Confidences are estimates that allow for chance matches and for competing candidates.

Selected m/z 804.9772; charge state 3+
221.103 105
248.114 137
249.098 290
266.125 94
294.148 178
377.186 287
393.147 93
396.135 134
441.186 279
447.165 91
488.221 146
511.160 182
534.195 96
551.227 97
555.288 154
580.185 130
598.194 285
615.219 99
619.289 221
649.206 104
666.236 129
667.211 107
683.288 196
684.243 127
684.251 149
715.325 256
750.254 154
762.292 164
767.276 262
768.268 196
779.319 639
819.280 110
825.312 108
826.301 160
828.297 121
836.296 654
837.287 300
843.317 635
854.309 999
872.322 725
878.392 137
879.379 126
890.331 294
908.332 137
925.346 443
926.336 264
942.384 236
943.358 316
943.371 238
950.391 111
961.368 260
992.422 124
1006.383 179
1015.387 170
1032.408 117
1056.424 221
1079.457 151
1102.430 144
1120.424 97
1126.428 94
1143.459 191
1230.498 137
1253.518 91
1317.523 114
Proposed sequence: QHM[Oxidation]DSSTSAASSSNYC[Carbamidomethyl]NQMM[Dioxidation]K
Probability correct: 0.50
Next best: QHM[Oxidation]DSSTSAASSSNYC[Carbamidomethyl]NQM[Dioxidation]MK (prob. 0.40)
Protein: Ribonuclease pancreatic (RNASE1, P61823)
Residues: 37-57
Precursor neutral mass: 2411.910 Da
What each peak is (first sequence): 872.322 [b8-H2O]; 843.317 [y6]; 943.358 [b9-H2O]; 890.331 [b8]; 249.098 [b2-NH3]; 598.194 [b5-NH3]; 441.186 [y3]; 961.368 [b9]; 943.371 [y17²⁺]; 683.288 [y5]; 511.160 [b4-NH3]; 1006.383 [y7]; 1015.387 [b10-NH3]; 762.292 [y20³⁺]; 248.114 [b2-H2O]; 396.135 [b3-NH3]; 684.243 [b6-H2O]; 1032.408 [b10]; 615.219 [b5]; 1120.424 [y8]; 266.125 [b2]; 393.147 [b7-H2O²⁺]

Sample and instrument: This one is from Homo sapiens. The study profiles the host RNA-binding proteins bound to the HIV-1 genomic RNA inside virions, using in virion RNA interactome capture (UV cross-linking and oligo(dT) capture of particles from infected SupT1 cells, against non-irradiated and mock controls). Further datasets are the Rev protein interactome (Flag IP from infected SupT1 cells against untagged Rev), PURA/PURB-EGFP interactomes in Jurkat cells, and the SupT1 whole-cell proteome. Sample details: strain: SupT1; material: virion RNA interactome capture eluate (oligo(dT) capture of purified viral particles). Protease for the digest: trypsin. The spectra were recorded on Q Exactive. Multiply charged fragments may be listed at their singly charged m/z, since the data were charge-deconvoluted.